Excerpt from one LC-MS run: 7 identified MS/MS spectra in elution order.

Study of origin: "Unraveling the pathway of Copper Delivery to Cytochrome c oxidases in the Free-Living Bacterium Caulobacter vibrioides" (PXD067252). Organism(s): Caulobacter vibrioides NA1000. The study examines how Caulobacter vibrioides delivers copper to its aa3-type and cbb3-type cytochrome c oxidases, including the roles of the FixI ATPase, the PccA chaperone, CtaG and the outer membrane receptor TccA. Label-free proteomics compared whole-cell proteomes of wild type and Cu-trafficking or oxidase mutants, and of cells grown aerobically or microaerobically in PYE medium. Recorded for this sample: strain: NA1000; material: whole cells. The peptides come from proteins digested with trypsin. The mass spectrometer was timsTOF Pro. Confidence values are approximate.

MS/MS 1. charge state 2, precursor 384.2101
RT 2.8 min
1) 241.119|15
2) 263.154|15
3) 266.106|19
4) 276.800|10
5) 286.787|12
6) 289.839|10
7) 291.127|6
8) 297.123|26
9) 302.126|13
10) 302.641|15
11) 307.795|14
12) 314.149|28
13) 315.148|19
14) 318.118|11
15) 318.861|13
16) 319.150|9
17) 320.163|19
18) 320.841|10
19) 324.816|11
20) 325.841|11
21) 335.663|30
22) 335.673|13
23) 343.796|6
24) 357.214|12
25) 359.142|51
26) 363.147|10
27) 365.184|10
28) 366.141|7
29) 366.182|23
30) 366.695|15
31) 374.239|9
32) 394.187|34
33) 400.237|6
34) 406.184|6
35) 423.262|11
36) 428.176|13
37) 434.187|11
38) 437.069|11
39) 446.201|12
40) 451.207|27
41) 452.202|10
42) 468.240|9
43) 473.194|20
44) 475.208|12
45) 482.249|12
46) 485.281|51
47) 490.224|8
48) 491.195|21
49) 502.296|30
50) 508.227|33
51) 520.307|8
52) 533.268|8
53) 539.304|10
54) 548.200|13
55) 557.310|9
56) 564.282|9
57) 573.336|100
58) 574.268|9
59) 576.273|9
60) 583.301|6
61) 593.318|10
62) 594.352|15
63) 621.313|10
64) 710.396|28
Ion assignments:
573.336 y5
485.281 y4-NH3
394.187 b4
508.227 b5
502.296 y4
710.396 y6
314.149 int. AQN
451.207 int. HAQN
491.195 b5-NH3
302.641 b6-NH3^2+
357.214 y3-NH3
593.318 a6
621.313 b6
374.239 y3
490.224 b5-H2O
Top hit: GHAQNLK
Est. probability: 0.99
Mods: none; Chemical formula: C32H54N12O10; Cleavages seen: 6 of 6; Protein match: Quinone oxidoreductase (CCNA_00095, A0A0H3C4H1); Position in protein: 281-287; Taxon: Caulobacter vibrioides; Precursor neutral mass: 766.406 Da; Residues whose order the peaks leave open: none

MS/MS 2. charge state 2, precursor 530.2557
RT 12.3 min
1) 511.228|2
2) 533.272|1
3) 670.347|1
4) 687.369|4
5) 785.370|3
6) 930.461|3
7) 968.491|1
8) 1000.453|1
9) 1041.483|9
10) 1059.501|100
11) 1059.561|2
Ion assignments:
1059.501 parent
687.369 y5
930.461 y7
785.370 y6-NH3
511.228 b4-H2O
670.347 y5-NH3
Top hit: EQDRPC[+57.0215]VR
Est. probability: 0.90
Mods: carbamidomethylation on C6; Chemical formula: C41H70N16O15S; Cleavages seen: 2 of 7; Protein match: Phosphomethylpyrimidine synthase (thiC, B8GX84); Position in protein: 158-165; Taxon: Caulobacter vibrioides; Precursor neutral mass: 1058.497 Da; Residues whose order the peaks leave open: Q2-D3, R4-R8

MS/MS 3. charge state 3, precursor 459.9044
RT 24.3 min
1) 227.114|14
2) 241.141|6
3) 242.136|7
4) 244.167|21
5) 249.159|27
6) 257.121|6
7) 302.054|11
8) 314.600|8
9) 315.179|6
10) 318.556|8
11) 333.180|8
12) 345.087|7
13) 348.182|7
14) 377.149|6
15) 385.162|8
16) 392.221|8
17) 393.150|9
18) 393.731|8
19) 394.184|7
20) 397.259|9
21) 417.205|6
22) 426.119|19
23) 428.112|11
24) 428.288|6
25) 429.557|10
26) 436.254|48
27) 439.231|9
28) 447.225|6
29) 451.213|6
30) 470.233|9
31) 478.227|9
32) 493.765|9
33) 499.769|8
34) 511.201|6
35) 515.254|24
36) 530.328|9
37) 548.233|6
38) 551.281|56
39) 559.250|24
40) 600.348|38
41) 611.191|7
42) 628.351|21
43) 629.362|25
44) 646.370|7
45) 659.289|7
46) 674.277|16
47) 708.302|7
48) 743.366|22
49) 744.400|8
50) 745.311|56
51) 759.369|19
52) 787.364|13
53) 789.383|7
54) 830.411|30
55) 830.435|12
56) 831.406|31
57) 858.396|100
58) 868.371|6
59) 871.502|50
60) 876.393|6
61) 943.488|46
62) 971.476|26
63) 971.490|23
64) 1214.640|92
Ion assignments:
1214.640 y11
551.281 y10^2+
871.502 y8
436.254 y8^2+
249.159 a2
244.167 y2
493.765 y9^2+
428.288 y4
315.179 int. SRA
Top hit: YLDDSRAEALPK
Est. probability: 0.99
Mods: none; Chemical formula: C60H96N16O21; Cleavages seen: 6 of 11; Protein match: 2,3-bisphosphoglycerate-dependent phosphoglycerate mutase (gpmA, B8GYN6); Position in protein: 224-235; Taxon: Caulobacter vibrioides; Precursor neutral mass: 1376.691 Da; Residues whose order the peaks leave open: S5-E8, A9-L10, P11-K12

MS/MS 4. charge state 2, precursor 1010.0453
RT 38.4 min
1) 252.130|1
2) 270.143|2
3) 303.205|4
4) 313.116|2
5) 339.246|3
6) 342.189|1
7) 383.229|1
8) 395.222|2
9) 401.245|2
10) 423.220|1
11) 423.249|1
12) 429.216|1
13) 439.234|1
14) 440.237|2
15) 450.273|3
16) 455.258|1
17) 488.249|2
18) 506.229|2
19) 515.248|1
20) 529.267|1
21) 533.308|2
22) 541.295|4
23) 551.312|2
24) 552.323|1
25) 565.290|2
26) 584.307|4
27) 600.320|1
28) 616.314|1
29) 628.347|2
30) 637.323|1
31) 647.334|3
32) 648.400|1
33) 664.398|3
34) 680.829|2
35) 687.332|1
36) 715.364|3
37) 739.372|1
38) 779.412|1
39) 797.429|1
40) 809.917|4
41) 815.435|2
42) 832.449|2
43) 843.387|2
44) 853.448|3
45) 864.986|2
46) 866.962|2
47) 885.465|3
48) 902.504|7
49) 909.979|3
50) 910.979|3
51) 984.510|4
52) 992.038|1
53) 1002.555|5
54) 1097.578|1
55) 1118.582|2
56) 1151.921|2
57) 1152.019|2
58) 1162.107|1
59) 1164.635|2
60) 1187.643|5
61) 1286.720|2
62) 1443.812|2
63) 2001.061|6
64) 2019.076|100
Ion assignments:
2019.076 parent
902.504 y8
1002.555 b11
1187.643 y11
809.917 y16^2+
541.295 b6-H2O
303.205 y3
450.273 y4
664.398 y6
885.465 y8-NH3
909.979 y18^2+
715.364 b8-H2O
1286.720 y12
533.308 y5-H2O
832.449 b9
270.143 b3-H2O
551.312 y5
401.245 b4
383.229 b4-H2O
Top hit: LSSLGTSSVGLDTHLTFVGK
Est. probability: 0.99
Mods: none; Chemical formula: C89H147N23O30; Cleavages seen: 10 of 19; Protein match: Flagellin FljL (fljL, P18914); Position in protein: 200-219; Taxon: Caulobacter vibrioides; Precursor neutral mass: 2018.076 Da; Residues whose order the peaks leave open: L1-S2, S3-L4, G5-S8, G10-L11, T13-H14, V18-K20

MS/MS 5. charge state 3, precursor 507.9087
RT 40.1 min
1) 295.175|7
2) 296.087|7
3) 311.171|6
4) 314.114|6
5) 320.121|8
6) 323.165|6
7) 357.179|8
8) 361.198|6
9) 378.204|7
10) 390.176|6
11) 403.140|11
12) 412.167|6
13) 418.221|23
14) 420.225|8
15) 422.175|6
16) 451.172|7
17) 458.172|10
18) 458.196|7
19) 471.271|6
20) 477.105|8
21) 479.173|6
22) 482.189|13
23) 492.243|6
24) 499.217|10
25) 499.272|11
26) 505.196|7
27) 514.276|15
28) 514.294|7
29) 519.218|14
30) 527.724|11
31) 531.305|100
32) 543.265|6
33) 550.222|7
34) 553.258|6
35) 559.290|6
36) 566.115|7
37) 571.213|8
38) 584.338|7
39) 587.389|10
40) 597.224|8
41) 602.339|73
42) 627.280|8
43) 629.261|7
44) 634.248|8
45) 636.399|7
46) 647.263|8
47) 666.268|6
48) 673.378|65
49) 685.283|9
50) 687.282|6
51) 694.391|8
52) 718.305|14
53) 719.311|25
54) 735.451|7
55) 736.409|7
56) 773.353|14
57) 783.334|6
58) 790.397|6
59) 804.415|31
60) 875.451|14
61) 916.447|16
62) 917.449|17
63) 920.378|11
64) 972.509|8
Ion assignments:
531.305 y4
602.339 y5
673.378 y6
804.415 y7
418.221 y3
514.276 y4-NH3
718.305 b7
875.451 y8
920.378 b9
647.263 b6
972.509 y9
629.261 b6-H2O
550.222 b5
361.198 y2
Top hit: AFSDEPAMAAIGWR
Est. probability: 0.99
Mods: none; Chemical formula: C68H100N18O20S; Cleavages seen: 8 of 13; Protein match: Methylcrotonyl-CoA carboxylase biotin-containing subunit (CCNA_02250, A0A0H3C9X8); Position in protein: 456-469; Taxon: Caulobacter vibrioides; Precursor neutral mass: 1520.704 Da; Residues whose order the peaks leave open: A1-E5, W13-R14

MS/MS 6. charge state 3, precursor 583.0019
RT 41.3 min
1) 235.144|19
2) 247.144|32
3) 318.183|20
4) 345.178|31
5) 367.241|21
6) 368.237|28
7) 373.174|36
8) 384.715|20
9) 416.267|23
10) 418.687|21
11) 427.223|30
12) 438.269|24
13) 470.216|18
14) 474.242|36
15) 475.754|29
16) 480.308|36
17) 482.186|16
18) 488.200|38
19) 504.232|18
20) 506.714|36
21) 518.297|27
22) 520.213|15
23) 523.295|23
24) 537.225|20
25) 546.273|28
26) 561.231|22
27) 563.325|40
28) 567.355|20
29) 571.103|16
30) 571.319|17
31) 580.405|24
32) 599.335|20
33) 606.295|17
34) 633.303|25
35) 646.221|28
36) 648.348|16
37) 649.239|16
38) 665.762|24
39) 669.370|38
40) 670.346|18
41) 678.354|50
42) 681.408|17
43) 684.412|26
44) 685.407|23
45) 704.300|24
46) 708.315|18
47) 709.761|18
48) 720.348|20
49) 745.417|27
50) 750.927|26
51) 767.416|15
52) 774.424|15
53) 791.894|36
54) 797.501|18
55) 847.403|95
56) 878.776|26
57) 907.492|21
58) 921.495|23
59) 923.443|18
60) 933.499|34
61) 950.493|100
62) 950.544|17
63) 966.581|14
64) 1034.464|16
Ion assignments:
950.493 y10
669.370 y7
247.144 b2
427.223 y9^2+
475.754 y10^2+
750.927 y16^2+
684.412 b7
523.295 y5-H2O
318.183 b3
797.501 b8
571.319 b6
Top hit: VFAPGVLLPSPAGPTPAR
Est. probability: 0.90
Mods: none; Chemical formula: C82H131N21O21; Cleavages seen: 7 of 17; Protein match: Methyltransferase (CCNA_00554, A0A0H3C5R0); Position in protein: 228-245; Taxon: Caulobacter vibrioides; Precursor neutral mass: 1745.984 Da; Residues whose order the peaks leave open: V1-F2, P4-V6, S10-P11, A12-R18

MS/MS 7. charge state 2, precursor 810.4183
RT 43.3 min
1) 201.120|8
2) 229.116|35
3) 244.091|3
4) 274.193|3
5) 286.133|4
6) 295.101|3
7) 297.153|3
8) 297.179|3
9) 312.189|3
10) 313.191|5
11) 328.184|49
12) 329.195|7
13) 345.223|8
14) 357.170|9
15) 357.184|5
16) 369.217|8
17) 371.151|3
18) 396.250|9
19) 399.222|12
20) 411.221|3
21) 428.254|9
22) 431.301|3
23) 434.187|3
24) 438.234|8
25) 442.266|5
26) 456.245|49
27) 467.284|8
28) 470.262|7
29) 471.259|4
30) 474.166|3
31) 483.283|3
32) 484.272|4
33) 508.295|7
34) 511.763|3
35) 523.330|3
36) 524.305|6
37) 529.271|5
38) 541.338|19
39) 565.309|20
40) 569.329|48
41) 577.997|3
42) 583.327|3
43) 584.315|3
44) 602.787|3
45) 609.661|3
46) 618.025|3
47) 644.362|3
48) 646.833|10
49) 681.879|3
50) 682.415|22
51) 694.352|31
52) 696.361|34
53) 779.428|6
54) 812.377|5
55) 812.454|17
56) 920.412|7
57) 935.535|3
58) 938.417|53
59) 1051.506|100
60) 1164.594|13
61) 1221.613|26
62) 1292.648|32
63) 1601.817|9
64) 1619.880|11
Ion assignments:
1051.506 y9
938.417 y8
456.245 b5
328.184 b3
569.329 b6
229.116 b2
696.361 y13^2+
1292.648 y12
694.352 y6
1221.613 y11
682.415 b7
565.309 y5
541.338 a6
1164.594 y10
399.222 b4
646.833 y12^2+
428.254 a5
438.234 b5-H2O
345.223 y3
201.120 a2
508.295 y4
920.412 y8-H2O
602.787 y11-NH3^2+
274.193 y2
Top hit: DLVAGILEDEGYAVR
Est. probability: 0.99
Mods: none; Chemical formula: C71H114N18O25; Cleavages seen: 11 of 14; Protein match: Nitrogen assimilation regulatory protein ntrX (ntrX, A0A0H3C963); Position in protein: 16-30; Taxon: Caulobacter vibrioides; Precursor neutral mass: 1618.822 Da; Residues whose order the peaks leave open: D1-L2, E8-D9, V14-R15